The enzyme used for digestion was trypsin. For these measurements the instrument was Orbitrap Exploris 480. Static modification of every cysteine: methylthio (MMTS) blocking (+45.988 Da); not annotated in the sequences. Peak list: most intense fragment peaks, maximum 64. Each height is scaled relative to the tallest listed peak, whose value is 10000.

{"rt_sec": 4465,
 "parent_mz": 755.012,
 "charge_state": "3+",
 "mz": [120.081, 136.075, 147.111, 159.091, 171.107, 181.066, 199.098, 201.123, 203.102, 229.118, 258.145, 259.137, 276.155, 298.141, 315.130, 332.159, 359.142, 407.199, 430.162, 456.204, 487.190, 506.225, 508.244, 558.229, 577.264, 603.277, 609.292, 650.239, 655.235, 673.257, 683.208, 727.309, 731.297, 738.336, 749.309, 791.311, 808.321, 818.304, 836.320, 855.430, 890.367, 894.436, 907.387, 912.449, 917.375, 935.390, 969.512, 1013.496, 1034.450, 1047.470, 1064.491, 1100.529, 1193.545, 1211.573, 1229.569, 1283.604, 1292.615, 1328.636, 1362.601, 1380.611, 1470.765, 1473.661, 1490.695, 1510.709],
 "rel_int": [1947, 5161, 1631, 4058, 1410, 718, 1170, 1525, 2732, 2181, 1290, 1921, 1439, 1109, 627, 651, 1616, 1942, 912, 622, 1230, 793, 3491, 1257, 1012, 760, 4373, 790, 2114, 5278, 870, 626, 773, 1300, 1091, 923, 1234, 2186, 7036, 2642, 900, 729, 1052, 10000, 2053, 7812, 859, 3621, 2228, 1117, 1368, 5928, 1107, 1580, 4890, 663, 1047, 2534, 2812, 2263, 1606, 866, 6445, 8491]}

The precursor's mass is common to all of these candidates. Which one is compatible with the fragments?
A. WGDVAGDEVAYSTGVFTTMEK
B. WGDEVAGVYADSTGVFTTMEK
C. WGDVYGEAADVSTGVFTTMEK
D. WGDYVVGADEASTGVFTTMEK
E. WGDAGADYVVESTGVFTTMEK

E - WGDAGADYVVESTGVFTTMEK. Totals of matched b and y ions: 9 for A, 9 for B, 9 for C, 9 for D and 17 for E.

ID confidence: 98%
Assigned peaks: 147.11 = y_1, 276.16 = y_2, 407.20 = y_3, 508.24 = y_4, 609.29 = y_5, 855.43 = y_7, 912.45 = y_8, 1013.50 = y_9, 1100.53 = y_10, 1229.57 = y_11, 1328.64 = y_12, 487.19 = b_5, 558.23 = b_6, 673.26 = b_7, 836.32 = b_8, 935.39 = b_9, 1034.45 = b_10, 258.15 = y_2-H2O, 894.44 = y_8-H2O, 1211.57 = y_11-H2O, 818.30 = b_8-H2O, 917.38 = b_9-H2O, 808.32 = a_8, 201.12 = internal VE-CO, 203.10 = internal TT, 229.12 = internal VE, 315.13 = internal DAGA, 120.08 = immonium F, 136.08 = immonium Y, 159.09 = immonium W